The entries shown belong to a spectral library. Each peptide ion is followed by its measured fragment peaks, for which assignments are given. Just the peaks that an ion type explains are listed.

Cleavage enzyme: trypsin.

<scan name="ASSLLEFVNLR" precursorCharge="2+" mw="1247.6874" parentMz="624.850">
<MZ>777.425 890.509 648.382 228.098 175.119 120.081 173.128 341.182 501.314 201.124 402.246 159.076 246.108 1003.594 243.133 288.203 199.180 1090.622 385.218 227.175 131.081 759.417 158.093</MZ>
<rel>999 782 639 634 451 373 270 205 195 180 152 139 135 129 116 111 111 108 89 82 82 79 78</rel>
<ion>"y6" "y7" "y5" "b3-H2O" "y1" "immonium F" "int SL-CO" "b4-H2O" "y4" "int SL" "y3" "b2" "b3" "y8" "int LE" "y2" "int LL-CO" "y9" "y3-NH3" "int LL" "a2" "y6-H2O" "y1-NH3"</ion>
</scan>
ID confidence: 99%

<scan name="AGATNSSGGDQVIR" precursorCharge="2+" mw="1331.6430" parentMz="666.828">
<MZ>831.432 918.463 744.400 1032.505 175.119 515.329 200.103 129.066 155.082 216.098 283.141 288.203 687.372 173.093 230.113 212.103 498.305 301.152 202.082</MZ>
<rel>999 908 791 476 472 469 365 316 257 238 169 160 154 151 150 131 115 105 102</rel>
<ion>"y8" "y9" "y7" "y10" "y1" "y4" "b3" "b2" "int AT-H2O" "int TN" "b4-H2O" "y2" "y6" "int AT" "int GAT" "int GAT-H2O" "y4-NH3" "b4" "int NS"</ion>
</scan>
ID confidence: 99%

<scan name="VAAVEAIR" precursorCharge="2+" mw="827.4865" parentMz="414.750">
<MZ>658.387 143.118 171.113 175.119 729.423 488.281 242.150 587.353 359.238 158.092 300.155 371.193</MZ>
<rel>999 863 735 621 586 495 272 272 262 116 111 88</rel>
<ion>"y6" "a2" "b2" "y1" "y7" "y4" "b3" "y5" "y3" "y1-NH3" "int AVE" "int AAVE"</ion>
</scan>
ID confidence: 99%

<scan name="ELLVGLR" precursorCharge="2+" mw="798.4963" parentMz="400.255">
<MZ>345.224 444.292 215.139 557.376 175.119 243.133 328.197 158.092 143.118 225.123 288.202 338.206 271.177 171.112 427.268</MZ>
<rel>999 779 703 675 535 200 153 138 116 94 73 58 52 52 46</rel>
<ion>"y3" "y4" "a2" "y5" "y1" "b2" "y3-NH3" "y1-NH3" "int GL-CO" "b2-H2O" "y2" "b3-H2O" "y2-NH3" "int GL" "y4-NH3"</ion>
</scan>
ID confidence: 99%